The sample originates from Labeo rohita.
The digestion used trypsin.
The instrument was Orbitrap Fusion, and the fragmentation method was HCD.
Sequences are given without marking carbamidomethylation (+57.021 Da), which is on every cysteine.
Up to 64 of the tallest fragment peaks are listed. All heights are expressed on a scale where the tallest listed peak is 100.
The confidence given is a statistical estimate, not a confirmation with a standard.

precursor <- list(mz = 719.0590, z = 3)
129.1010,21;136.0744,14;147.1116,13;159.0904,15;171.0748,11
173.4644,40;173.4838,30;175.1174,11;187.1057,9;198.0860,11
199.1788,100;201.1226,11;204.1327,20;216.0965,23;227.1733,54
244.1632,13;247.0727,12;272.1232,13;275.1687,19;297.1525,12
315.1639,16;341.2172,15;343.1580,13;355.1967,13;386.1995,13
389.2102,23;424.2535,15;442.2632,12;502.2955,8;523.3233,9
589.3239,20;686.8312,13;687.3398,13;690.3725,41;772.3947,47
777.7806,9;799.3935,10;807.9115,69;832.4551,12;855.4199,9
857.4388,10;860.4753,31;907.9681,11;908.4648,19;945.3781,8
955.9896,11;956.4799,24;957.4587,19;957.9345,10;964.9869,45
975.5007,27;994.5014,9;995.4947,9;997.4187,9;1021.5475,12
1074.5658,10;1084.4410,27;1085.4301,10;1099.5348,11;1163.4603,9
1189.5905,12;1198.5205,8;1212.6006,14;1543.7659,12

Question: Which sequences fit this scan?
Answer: IINTVAPEKDVDGLTSINAGK (prob. 0.99)

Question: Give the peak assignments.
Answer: 147.1116 is y1; 204.1327 is y2; 275.1687 is y3; 389.2102 is y4; 502.2955 is y5; 589.3239 is y6; 690.3725 is y7; 860.4753 is y9; 975.5007 is y10; 1074.5658 is y11; 1189.5905 is y12; 1543.7659 is y15; 772.3947 is y15^2+; 807.9115 is y16^2+; 857.4388 is y17^2+; 907.9681 is y18^2+; 964.9869 is y19^2+; 227.1733 is b2; 341.2172 is b3; 442.2632 is b4; 129.1010 is y1-18; 187.1057 is y2-17; 799.3935 is y16-17^2+; 955.9896 is y19-18^2+; 956.4799 is y19-17^2+; 424.2535 is b4-18; 523.3233 is b5-18; 199.1788 is a2; 198.0860 is internal-NT-18; 201.1226 is internal-TV; 216.0965 is internal-NT; 272.1232 is internal-VDG; 297.1525 is internal-NTV-18; 315.1639 is internal-NTV; 355.1967 is internal-PEK; 386.1995 is internal-NTVA; 908.4648 is y18^2+ 13C

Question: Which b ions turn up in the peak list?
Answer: b2, b3 and b4.